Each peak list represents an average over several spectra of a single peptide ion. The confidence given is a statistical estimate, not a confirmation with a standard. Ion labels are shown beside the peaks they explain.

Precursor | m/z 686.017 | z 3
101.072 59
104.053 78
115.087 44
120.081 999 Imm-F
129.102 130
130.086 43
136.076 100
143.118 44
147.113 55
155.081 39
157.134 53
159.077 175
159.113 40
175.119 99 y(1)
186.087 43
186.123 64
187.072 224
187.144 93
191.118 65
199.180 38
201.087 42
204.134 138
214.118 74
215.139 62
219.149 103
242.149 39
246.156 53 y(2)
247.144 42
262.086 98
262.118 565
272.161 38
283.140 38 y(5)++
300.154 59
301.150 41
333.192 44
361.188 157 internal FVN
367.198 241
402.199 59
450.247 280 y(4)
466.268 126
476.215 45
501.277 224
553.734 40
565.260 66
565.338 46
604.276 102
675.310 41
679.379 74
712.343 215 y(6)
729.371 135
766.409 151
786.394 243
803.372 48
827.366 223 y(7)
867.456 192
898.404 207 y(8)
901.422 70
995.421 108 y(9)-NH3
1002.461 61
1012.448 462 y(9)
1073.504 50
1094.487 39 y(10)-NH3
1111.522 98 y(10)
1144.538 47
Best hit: AREITRAFVNADFDGFAR
Confidence in the match: very high
Lower-ranked matches: -
Modifications: none
Elemental formula: C91H138N28O27
Share of listed intensity explained: 38%
Bond coverage: 9 of 17

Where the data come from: The analysed material came from Escherichia coli. The technique used to fragment the peptides was HCD.